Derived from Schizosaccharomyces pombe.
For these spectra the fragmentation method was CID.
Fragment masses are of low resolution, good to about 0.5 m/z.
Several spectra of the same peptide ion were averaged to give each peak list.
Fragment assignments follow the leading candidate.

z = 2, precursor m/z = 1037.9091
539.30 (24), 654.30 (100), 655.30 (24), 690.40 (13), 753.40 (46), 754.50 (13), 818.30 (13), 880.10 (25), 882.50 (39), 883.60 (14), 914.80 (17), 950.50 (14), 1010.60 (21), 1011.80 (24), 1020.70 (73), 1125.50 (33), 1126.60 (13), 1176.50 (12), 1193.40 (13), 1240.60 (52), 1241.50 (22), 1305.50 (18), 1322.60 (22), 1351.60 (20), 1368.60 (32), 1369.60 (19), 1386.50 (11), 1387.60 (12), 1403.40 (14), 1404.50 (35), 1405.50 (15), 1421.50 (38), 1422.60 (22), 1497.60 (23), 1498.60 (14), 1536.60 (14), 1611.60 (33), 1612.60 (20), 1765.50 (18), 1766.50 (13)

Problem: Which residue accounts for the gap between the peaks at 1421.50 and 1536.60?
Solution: The residue mass of aspartate (D) is 115.03, which matches the gap of 115.10.

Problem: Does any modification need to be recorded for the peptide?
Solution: No, none.

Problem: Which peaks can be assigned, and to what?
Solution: {"539.30": "y4", "654.30": "y5 +D", "753.40": "y6 +V", "882.50": "y7 +E", "1010.60": "y8 +Q", "1125.50": "y9 +D", "1240.60": "y10 +D", "1368.60": "y11 +Q", "1497.60": "y12 +E", "1611.60": "y13 +N", "880.10": "y14^2+ +F", "950.50": "b8", "1193.40": "b10 +DQ", "1322.60": "b11 +E", "1421.50": "b12 +V", "1536.60": "b13 +D", "1765.50": "b15 +ND", "1351.60": "y11-NH3", "690.40": "b6-NH3", "818.30": "b7-NH3", "1176.50": "b10-NH3", "1305.50": "b11-NH3", "1404.50": "b12-NH3", "655.30": "y5 isotope", "754.50": "y6 isotope", "883.60": "y7 isotope", "1126.60": "y9 isotope", "1241.50": "y10 isotope", "1369.60": "y11 isotope", "1405.50": "b12-NH3 isotope", "1422.60": "b12 isotope", "1498.60": "y12 isotope", "1612.60": "y13 isotope", "1766.50": "b15 isotope"}

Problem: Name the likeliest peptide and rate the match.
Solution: DNSFNEQDDQEVDNDYK
Confidence in the match: confident

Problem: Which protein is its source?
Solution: Uncharacterized RNA-binding protein C23E6.01c (SPBC23E6.01c, O60176), residues 35 to 51.

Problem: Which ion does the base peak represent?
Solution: mz=654.30; ion=y5; description=the last 5 residues (DNDYK), charge 1+

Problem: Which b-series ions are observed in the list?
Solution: b8, b10, b11, b12, b13 and b15.

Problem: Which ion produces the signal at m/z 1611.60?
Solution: The ion y13 gives the peak at m/z 1611.60; it corresponds to the last 13 residues (NEQDDQEVDNDYK), charge 1+.